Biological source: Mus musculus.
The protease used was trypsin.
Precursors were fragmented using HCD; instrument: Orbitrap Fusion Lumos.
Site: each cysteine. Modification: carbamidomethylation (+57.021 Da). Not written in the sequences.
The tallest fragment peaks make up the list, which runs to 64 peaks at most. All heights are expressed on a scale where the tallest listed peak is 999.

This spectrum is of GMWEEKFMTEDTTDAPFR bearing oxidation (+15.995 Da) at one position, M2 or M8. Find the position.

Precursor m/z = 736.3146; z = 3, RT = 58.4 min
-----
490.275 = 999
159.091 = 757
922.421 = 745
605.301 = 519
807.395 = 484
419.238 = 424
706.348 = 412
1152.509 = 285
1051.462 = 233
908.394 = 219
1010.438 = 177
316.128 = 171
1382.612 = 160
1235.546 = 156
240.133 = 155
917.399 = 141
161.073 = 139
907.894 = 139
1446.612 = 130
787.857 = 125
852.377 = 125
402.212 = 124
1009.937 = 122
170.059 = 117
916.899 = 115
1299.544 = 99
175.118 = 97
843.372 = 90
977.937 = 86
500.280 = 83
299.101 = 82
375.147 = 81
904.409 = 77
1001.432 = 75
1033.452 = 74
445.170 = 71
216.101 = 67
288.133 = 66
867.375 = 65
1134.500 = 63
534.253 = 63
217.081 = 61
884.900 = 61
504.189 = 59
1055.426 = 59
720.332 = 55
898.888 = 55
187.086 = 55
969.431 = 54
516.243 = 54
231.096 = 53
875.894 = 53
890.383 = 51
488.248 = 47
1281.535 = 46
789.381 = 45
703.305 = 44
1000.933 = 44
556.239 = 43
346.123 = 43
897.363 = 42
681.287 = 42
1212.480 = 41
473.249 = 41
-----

Site assignment: M8 (GMWEEKFM(+15.99)TEDTTDAPFR). On the basis of y13^2 at 787.857, b7 at 908.394 and y12 at 1446.612, the site that fits is M8, not M2.

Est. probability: 99%
Labelled peaks: 175.12 = y1 | 419.24 = y3 | 490.28 = y4 | 605.30 = y5 | 706.35 = y6 | 807.40 = y7 | 922.42 = y8 | 1051.46 = y9 | 1152.51 = y10 | 1299.54 = y11 | 1446.61 = y12 | 787.86 = y13^2 | 852.38 = y14^2 | 916.90 = y15^2 | 1009.94 = y16^2 | 375.15 = b3 | 504.19 = b4 | 908.39 = b7 | 1055.43 = b8 | 402.21 = y3-NH3 | 473.25 = y4-NH3 | 789.38 = y7-H2O | 904.41 = y8-H2O | 1033.45 = y9-H2O | 1134.50 = y10-H2O | 1235.55 = y11-CH4SO | 1281.54 = y11-H2O | 1382.61 = y12-CH4SO | 843.37 = y14-H2O^2 | 884.90 = y15-CH4SO^2 | 907.89 = y15-H2O^2 | 977.94 = y16-CH4SO^2 | 1000.93 = y16-H2O^2 | 1001.43 = y16-NH3^2 | 890.38 = b7-H2O | 161.07 = a2 | 217.08 = internal DT | 231.10 = internal TE | 288.13 = internal WE-CO | 316.13 = internal WE | 346.12 = internal TED | 445.17 = internal WEE | 534.25 = internal EEKF | 159.09 = Imm-W | 917.40 = y15^2 M+1 | 1010.44 = y16^2 M+1